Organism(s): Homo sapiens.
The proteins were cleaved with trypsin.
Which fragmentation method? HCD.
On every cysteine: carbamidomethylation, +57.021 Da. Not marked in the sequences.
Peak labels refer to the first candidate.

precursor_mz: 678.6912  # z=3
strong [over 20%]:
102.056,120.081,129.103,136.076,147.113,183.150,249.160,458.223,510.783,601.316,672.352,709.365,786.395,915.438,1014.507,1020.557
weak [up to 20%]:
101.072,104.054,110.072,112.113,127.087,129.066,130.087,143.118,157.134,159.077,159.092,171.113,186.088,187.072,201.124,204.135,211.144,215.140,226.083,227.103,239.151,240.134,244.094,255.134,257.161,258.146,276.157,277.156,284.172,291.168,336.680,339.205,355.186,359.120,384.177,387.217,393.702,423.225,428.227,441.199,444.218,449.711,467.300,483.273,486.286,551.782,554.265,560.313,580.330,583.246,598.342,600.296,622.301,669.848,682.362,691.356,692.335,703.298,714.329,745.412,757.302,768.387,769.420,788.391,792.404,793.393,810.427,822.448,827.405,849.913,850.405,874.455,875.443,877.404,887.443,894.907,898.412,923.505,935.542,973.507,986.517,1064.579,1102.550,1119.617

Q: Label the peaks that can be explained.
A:
| m/z | ion |
|---|---|
| 147.113 | y1 +K |
| 276.157 | y2 +E |
| 423.225 | y3 +F |
| 554.265 | y4 +M |
| 682.362 | y5 +K |
| 810.427 | y6 +Q |
| 923.505 | y7 +I |
| 1020.557 | y8 +P |
| 510.783 | y8 2+ |
| 1119.617 | y9 +V |
| 560.313 | y9 2+ |
| 387.217 | b3 +RVM |
| 486.286 | b4 +V |
| 601.316 | b5 +D |
| 672.352 | b6 +A |
| 336.680 | b6 2+ |
| 786.395 | b7 +N |
| 393.702 | b7 2+ |
| 915.438 | b8 +E |
| 458.223 | b8 2+ |
| 1014.507 | b9 +V |
| 129.103 | y1-H2O |
| 130.087 | y1-NH3 |
| 258.146 | y2-H2O |
| 792.404 | y6-H2O |
| 793.393 | y6-NH3 |
| 239.151 | b2-NH3 |
| 768.387 | b7-H2O |
| 898.412 | b8-NH3 |
| 449.711 | b8-NH3 2+ |
| 887.443 | a8 |
| 986.517 | a9 |
| 159.077 | internal DA-CO |
| 183.150 | internal PI-CO |
| 186.088 | internal AN |
| 187.072 | internal DA |
| 211.144 | internal PI |
| 226.083 | internal NE-H2O |
| 244.094 | internal NE |
| 257.161 | internal QK |
| 339.205 | internal PIQ |
| 467.300 | internal PIQK |
| 598.342 | internal PIQKM |
| 745.412 | internal PIQKMF |
| 101.072 | Q immonium |
| 102.056 | E immonium |
| 104.054 | M immonium |
| 120.081 | F immonium |

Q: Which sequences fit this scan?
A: RVMVDANEVPIQKMFEK, 0.99